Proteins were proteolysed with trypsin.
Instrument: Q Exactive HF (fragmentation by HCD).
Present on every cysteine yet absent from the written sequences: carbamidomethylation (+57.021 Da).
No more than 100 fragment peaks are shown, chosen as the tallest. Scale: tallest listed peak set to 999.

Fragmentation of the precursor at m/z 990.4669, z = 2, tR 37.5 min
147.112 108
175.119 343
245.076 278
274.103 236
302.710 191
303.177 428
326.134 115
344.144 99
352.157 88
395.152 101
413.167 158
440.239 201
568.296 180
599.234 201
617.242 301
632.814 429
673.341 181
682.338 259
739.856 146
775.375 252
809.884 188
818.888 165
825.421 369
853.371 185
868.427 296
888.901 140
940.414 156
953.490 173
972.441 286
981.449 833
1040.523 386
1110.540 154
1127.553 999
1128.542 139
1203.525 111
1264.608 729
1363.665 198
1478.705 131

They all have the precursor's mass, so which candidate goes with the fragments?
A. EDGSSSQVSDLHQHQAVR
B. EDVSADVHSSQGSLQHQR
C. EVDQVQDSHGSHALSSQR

B, EDVSADVHSSQGSLQHQR. Matching b and y ions: 3 for A, 21 for B and 4 for C.

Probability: 99%
Identified fragments: 175.119 (y1); 245.076 (b2); 274.103 (int SAD); 303.177 (y2); 326.134 (b3-H2O); 344.144 (b3); 413.167 (b4-H2O); 440.239 (y3); 568.296 (y4); 599.234 (b6-H2O); 617.242 (b6); 632.814 (y11(2+)); 673.341 (y12-H2O(2+)); 682.338 (y12(2+)); 739.856 (y13(2+)); 775.375 (y14(2+)); 809.884 (y15-H2O(2+)); 818.888 (y15(2+)); 825.421 (y7); 853.371 (b8); 868.427 (y16(2+)); 953.490 (y8); 981.449 (p-H2O(2+)); 1040.523 (y9); 1110.540 (y10-NH3); 1127.553 (y10); 1264.608 (y11); 1363.665 (y12); 1478.705 (y13)